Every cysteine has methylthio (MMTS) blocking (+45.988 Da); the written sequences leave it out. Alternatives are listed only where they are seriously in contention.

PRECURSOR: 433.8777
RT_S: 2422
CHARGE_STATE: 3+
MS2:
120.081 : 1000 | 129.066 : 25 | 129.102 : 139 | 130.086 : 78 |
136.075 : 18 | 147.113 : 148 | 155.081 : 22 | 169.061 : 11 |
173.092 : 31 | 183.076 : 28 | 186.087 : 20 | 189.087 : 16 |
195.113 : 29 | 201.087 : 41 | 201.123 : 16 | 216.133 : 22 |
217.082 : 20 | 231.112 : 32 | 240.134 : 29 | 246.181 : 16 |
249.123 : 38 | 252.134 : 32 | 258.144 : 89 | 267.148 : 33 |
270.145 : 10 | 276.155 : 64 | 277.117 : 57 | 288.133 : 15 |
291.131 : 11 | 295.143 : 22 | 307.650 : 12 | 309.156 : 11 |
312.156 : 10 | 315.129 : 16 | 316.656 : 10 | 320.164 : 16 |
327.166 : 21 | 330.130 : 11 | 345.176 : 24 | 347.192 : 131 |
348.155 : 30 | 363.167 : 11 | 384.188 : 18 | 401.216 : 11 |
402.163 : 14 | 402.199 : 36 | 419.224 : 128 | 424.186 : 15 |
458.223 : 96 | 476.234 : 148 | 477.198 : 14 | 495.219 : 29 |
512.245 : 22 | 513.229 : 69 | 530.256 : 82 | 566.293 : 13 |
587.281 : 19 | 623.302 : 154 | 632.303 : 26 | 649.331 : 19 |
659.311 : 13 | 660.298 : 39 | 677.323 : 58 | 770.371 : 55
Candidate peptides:
1. KSEGQFFEAEK, 0.99
PTMs: none
Formula: C58H86N14O20
Theoretical neutral mass: 1298.6143 Da
Bonds covered: 9 of 10
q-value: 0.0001
Source protein: Large ribosomal subunit protein uL6 N-terminal domain-containing protein (AXG93_4421s1160, A0A176WI35)
Taxon: Marchantia polymorpha
Observed mass: 1298.611 Da
Order not shown by the fragments: K1-S2
Peak annotations:
- imm F, 120.081
- y1-H2O+, 129.102
- y1-NH3+, 130.086
- y1+, 147.113
- b3++, 173.092
- internal EA-H2O, 183.076
- internal GQ, 186.087
- internal SE-CO, 189.087
- internal EA, 201.087
- b2+, 216.133
- internal SE, 217.082
- internal FE-CO, 249.123
- y2-H2O+, 258.144
- internal FF-CO, 267.148
- y2+, 276.155
- internal FE, 277.117
- internal FF, 295.143
- y5++, 312.156
- internal EGQ, 315.129
- b3-H2O+, 327.166
- internal EAE, 330.130
- b3+, 345.176
- y3+, 347.192
- internal FEA, 348.155
- b4-H2O+, 384.188
- internal SEGQ, 402.163
- b4+, 402.199
- internal FFE, 424.186
- y4-H2O+, 458.223
- y4+, 476.234
- internal FEAE, 477.198
- internal FFEA, 495.219
- b5-H2O+, 512.245
- b5-NH3+, 513.229
- b5+, 530.256
- y5+, 623.302
- a6+, 649.331
- b6-H2O+, 659.311
- b6-NH3+, 660.298
- b6+, 677.323
- y6+, 770.371

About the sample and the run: The sample comes from Marchantia polymorpha. Digested with trypsin. The spectra come from Orbitrap Exploris 480, and fragmentation was by HCD.